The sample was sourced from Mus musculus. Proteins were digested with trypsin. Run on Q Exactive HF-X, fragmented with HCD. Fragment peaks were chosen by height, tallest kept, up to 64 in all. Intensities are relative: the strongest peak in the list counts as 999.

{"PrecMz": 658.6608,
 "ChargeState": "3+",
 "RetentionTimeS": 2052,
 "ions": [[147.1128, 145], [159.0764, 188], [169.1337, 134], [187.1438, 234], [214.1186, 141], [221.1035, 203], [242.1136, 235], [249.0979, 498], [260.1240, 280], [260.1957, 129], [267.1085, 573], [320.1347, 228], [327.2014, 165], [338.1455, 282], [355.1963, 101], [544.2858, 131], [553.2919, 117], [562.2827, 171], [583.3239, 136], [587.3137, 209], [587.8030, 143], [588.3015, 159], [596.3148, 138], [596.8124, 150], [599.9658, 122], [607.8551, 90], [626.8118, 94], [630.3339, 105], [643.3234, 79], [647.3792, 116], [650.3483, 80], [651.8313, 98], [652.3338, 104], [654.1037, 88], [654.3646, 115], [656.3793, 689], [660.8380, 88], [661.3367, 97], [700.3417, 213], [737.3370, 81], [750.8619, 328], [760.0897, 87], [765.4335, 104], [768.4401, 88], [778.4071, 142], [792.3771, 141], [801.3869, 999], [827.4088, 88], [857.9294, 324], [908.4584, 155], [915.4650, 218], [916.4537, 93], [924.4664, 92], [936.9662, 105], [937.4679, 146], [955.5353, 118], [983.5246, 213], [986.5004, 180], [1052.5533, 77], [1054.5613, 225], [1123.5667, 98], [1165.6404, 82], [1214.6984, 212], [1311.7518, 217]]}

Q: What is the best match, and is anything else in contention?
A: TGTITTFEHAHNMRVMK, 0.99

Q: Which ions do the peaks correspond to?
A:
  147.1128 y1
  159.0764 b2
  242.1136 b3-18
  260.1240 b3
  320.1347 int EHA-18
  338.1455 int EHA
  355.1963 b4-18
  562.2827 y9^2
  626.8118 y10^2
  700.3417 y11^2
  750.8619 y12^2
  778.4071 y6
  792.3771 y13-18^2
  801.3869 y13^2
  857.9294 y14^2
  908.4584 y15^2
  915.4650 y7
  936.9662 y16^2
  937.4679 y16^2 isotope
  986.5004 y8
  1123.5667 y9

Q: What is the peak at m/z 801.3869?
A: Ion: y13^2. m/z: 801.3869. Corresponds to the last 13 residues (TTFEHAHNMRVMK), charge 2+.

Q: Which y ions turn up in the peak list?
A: y1, y6, y7, y8, y9, y10, y11, y12, y13, y14, y15 and y16.

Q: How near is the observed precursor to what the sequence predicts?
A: The expected m/z is 658.6610, making the error -0.3 ppm.